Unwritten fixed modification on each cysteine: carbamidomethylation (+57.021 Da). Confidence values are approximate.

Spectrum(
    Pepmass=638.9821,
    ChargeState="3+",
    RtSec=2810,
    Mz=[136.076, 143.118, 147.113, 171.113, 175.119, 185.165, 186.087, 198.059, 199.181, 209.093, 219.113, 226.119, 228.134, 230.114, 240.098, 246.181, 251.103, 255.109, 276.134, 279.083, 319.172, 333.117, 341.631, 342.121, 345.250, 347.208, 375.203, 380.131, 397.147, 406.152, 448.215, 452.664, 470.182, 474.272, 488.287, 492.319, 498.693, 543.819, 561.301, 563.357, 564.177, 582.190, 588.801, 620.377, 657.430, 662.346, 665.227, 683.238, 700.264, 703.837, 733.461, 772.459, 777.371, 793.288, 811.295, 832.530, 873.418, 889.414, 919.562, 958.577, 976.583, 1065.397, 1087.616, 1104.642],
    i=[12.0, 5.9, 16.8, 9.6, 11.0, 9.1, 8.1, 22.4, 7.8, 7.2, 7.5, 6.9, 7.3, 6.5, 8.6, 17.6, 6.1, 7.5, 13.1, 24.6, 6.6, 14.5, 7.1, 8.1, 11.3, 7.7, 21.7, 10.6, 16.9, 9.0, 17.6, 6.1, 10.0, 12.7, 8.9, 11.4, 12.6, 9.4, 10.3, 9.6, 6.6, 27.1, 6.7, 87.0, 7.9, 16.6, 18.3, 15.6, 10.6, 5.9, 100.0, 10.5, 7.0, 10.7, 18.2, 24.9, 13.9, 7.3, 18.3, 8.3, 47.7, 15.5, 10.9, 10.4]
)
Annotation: y1 +K (147.113), y2 +V (246.181), y3 +V (345.250), y4 +F (492.319), y5 +A (563.357), y6 +G (620.377), y7 +I (733.461), y8 +V (832.530), y9 +S (919.562), y10 +G (976.583), y11 +Q (1104.642), b2 +M[Oxidation]M (279.083), b3 +T (380.131), b5 +SD (582.190), b6 +T (683.238), b7 +Q (811.295), y10-18 (958.577), y11-17 (1087.616), y11-18^2+ (543.819), b5-18 (564.177), b6-18 (665.227), b7-18 (793.288), b10-18 (1065.397), internal IG-28 (143.118), internal IG (171.113), internal QG (186.087), internal AF (219.113), internal TQ (230.114), internal GAF (276.134), internal GAFV (375.203)
Assignment: M[Oxidation]MTSDTQQGSVIGAFVVK [0.85]; or MM[Oxidation]TSDTQQGSVIGAFVVK [0.15]
Formula: C81H135N21O28S2 | Monoisotopic mass: 1913.9227 Da | Precursor mass error: +0.9 ppm | Share of listed intensity explained: 64% | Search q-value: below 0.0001 | Precursor neutral mass: 1913.924 Da | Order not shown by the fragments: M1-M2, S4-D5

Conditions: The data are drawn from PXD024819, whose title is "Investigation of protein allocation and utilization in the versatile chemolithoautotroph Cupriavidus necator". Material from Cupriavidus necator H16 was analysed. Sample conditions: strain: H16 (DSM 428); genome: GCA_000009285.2; material: whole cells; setting: chemostat steady state; medium: minimal medium, ammonium limitation (fructose carbon source); dilution rate: 0.25 per hour. Protein cleavage by trypsin. The fragmentation method was HCD, and the measurements were made on Q Exactive HF.